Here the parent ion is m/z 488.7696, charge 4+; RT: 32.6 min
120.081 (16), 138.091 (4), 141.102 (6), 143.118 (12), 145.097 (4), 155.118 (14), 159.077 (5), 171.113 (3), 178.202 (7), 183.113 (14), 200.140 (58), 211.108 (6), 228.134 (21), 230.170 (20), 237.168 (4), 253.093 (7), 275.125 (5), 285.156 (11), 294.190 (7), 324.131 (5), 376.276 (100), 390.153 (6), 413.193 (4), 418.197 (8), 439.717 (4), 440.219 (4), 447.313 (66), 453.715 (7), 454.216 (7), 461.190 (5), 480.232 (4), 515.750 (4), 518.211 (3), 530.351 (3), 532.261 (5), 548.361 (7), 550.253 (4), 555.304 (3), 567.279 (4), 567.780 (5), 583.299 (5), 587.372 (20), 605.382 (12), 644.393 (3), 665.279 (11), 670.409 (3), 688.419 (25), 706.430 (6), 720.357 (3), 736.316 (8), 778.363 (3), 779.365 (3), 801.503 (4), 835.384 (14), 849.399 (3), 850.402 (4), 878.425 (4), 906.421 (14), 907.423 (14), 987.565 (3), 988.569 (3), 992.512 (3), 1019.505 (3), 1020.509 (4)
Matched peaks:
376.276,y1
447.313,y2
548.361,y3
605.382,y4
706.430,y5
228.134,b2
285.156,b3
567.279,b10²⁺
530.351,y3-H2O
587.372,y4-H2O
294.190,y4-H2O²⁺
688.419,y5-H2O
801.503,y6-H2O
987.565,y8-H2O
211.108,b2-NH3
200.140,a2
143.118,internal LG-CO
159.077,internal TG
171.113,internal LG
253.093,internal HD
275.125,internal HH
324.131,internal HDA
390.153,internal HHD
413.193,internal FQH
461.190,internal HHDA
518.211,internal QHHD
550.253,internal FQHH
120.081,immonium F
230.170,cleaved tag
567.780,b10²⁺+i
988.569,y8-H2O+i
Top candidate: NLGLFQHHDAITGTAK[TMT6plex]
Probability correct: 99%
Not ruled out: nothing close
Formula: C84[13C]4H139N24[15N]O25; Monoisotopic mass: 1951.0478 Da; Backbone bonds with an ion: 8 of 15; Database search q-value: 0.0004

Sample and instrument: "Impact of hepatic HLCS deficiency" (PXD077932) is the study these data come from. The sample analysed here came from Mus musculus. Sample conditions: run type: fraction series; material: liver; genotype: Hlcs floxed; time: 24 h fasted; tmt mix: eGFP-injected control and iCre-injected Hlcs liver knockout; fraction: 2. The proteins underwent trypsin digestion. Tandem mass spectra were obtained on Orbitrap Fusion Lumos by means of HCD fragmentation.